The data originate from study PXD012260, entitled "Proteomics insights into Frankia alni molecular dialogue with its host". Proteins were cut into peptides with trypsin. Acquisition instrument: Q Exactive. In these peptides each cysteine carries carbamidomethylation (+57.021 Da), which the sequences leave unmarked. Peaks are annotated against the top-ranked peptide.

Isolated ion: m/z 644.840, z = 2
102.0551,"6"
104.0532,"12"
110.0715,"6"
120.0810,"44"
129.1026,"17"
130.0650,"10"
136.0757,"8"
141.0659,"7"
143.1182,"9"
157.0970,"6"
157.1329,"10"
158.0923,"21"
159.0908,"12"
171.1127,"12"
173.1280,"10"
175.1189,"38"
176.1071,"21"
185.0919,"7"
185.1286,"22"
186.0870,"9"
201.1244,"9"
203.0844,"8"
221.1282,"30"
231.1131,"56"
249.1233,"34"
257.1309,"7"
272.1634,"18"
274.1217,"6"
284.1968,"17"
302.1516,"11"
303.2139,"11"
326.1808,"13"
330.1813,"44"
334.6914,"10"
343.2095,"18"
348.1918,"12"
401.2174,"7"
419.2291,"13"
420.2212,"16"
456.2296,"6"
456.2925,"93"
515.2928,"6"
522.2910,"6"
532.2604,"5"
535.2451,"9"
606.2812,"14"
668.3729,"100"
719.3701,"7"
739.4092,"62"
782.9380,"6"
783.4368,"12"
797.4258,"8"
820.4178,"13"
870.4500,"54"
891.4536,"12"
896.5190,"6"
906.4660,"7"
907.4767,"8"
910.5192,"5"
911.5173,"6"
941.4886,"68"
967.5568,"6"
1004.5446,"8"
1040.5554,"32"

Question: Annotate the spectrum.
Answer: Imm-M at 104.0532, Imm-F at 120.0810, int VA-CO at 143.1182, y1-NH3 at 158.0923, int VA at 171.1127, int TV-CO at 173.1280, y1 at 175.1189, int TV at 201.1244, int AM at 203.0844, a2 at 221.1282, b2-H2O at 231.1131, b2 at 249.1233, int AMA at 274.1217, int VAM at 302.1516, y3-NH3 at 326.1808, b3-H2O at 330.1813, y6(2+) at 334.6914, y3 at 343.2095, b3 at 348.1918, b4-H2O at 401.2174, b4 at 419.2291, y4 at 456.2925, b5-H2O at 532.2604, y6 at 668.3729, y7 at 739.4092, y8 at 870.4500, y9 at 941.4886, y10 at 1040.5554

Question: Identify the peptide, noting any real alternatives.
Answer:
- FTVAMAPDLPAR 99%